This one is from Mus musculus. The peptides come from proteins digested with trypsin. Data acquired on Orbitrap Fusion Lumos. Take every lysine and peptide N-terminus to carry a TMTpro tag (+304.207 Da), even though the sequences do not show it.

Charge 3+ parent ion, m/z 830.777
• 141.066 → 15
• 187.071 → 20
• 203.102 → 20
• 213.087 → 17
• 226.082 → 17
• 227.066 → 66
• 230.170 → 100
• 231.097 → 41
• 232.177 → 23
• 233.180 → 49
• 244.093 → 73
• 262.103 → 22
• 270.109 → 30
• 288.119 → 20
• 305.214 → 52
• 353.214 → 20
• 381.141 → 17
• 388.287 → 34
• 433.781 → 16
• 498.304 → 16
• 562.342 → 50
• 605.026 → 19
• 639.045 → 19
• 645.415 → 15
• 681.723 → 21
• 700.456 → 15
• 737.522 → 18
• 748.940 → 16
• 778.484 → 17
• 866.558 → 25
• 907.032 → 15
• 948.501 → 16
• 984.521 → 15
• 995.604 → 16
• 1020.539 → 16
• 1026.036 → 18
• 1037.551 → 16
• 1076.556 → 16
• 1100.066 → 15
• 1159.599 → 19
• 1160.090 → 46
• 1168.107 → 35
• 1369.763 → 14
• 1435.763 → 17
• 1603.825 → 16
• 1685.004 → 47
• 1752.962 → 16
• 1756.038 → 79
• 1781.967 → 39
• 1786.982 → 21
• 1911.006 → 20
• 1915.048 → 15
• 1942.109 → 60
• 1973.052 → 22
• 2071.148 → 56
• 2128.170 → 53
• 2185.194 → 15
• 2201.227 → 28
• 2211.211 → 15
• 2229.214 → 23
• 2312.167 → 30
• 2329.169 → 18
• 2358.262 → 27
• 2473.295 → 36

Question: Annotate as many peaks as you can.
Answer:
262.103 y2 +EN
737.522 b1 +K
866.558 b2 +E
433.781 b2²⁺
995.604 b3 +E
498.304 b3²⁺
778.484 b5²⁺ +KQ
1685.004 b6 +E
1756.038 b7 +A
907.032 b8²⁺ +G
1942.109 b9 +E
2071.148 b10 +E
2128.170 b11 +G
2229.214 b12 +T
2358.262 b13 +E
244.093 y2-H2O
2211.211 b12-H2O
2201.227 a12
270.109 internal EGT-H2O
288.119 internal EGT
305.214 whole tag

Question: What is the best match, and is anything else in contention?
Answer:
* KEEKQEAGEEGTEN (almost certain, 99%)